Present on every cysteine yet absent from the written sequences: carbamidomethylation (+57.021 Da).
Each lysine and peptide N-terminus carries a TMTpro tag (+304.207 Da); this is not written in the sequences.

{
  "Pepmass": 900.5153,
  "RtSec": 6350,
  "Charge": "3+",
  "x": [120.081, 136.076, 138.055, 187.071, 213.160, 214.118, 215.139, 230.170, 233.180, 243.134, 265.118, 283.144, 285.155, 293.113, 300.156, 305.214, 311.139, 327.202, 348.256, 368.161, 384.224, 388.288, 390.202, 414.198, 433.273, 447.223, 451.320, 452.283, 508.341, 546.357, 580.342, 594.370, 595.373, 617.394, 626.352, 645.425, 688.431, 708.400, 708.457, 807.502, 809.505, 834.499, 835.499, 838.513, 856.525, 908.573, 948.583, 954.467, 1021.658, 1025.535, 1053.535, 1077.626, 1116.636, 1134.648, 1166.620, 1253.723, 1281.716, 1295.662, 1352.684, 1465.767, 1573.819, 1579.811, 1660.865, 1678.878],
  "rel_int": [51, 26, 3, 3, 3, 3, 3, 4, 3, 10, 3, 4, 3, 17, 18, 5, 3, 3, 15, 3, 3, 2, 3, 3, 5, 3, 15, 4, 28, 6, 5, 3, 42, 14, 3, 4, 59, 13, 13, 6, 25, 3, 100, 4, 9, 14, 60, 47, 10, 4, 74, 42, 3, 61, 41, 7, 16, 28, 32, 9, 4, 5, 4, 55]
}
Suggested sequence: FQQMDVLEGLNVLVTISGK
Probability correct: 0.99
Mods: only the fixed ones | Chemical formula: C109[13C]14H205N25[15N]4O35S | Monoisotopic mass: 2698.5225 Da | Precursor mass error: +0.6 ppm | Precursor neutral mass: 2698.524 Da
Peak annotations: {"451.32": "y1", "508.34": "y2", "595.37": "y3", "708.46": "y4", "809.51": "y5", "908.57": "y6", "1021.66": "y7", "452.28": "b1", "580.34": "b2", "708.40": "b3", "954.47": "b5", "1053.54": "b6", "1166.62": "b7", "1295.66": "b8", "1352.68": "b9", "1465.77": "b10", "1579.81": "b11", "1678.88": "b12", "1660.87": "b12-H2O", "1025.54": "a6", "187.07": "int(EG)", "213.16": "int(VL)", "214.12": "int(NV)", "215.14": "int(TI)", "243.13": "int(LE)", "285.16": "int(GLN)", "300.16": "int(LEG)", "327.20": "int(LNV)", "384.22": "int(GLNV)", "414.20": "int(EGLN)", "120.08": "Imm-F", "305.21": "intact tag"}

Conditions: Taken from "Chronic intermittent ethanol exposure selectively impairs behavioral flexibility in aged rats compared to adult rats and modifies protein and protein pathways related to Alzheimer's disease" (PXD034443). Sampled organism(s): Rattus norvegicus. The sample: material: hippocampus; time: aged (70 weeks old at start); tmt mix: ethanol gavage and water gavage rats; fraction: 19. The proteins were cleaved with trypsin. Mass spectrometer used: Q Exactive HF.